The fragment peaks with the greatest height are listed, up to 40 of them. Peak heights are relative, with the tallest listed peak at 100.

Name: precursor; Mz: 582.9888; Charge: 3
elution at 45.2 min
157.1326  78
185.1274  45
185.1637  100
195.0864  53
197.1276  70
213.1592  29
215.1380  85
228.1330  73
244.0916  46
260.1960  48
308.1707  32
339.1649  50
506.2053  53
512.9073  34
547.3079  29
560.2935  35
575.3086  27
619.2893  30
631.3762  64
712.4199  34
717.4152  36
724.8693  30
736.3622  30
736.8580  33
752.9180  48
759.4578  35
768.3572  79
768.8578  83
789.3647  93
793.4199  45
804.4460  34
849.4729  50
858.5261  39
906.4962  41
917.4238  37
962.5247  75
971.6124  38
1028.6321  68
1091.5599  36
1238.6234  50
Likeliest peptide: ELNEVSLLHMHALLK
Probability correct: 90%
Competing matches: -
Calculated monoisotopic mass: 1745.9498 Da; Mass error: -3.0 ppm; Explained intensity: 19%; Backbone bonds with an ion: 5 of 14; Residues whose order the peaks leave open: E1-L2, N3-E4, V5-L8, M10-L13, L14-K15
Labelled peaks: a(2) (215.14), y(11)++ (631.38), y(7) (849.47), b(3)-H2O (339.16), y(2) (260.20), y(13)++ (752.92), y(6) (712.42)

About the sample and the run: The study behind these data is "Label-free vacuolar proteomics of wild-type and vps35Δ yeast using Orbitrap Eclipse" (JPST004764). The sample material stems from Saccharomyces cerevisiae. The study asks which proteins, especially retromer cargoes, accumulate in the vacuole when the retromer subunit Vps35 is missing. Vacuoles were isolated from wild-type and vps35 deletion budding yeast grown to stationary phase and compared by label-free proteomics. Experimental condition: strain: BY4741; material: isolated vacuoles; genotype: vps35 deletion; time: stationary phase. Digest: trypsin. Tandem mass spectra were obtained on Orbitrap Eclipse by means of HCD fragmentation.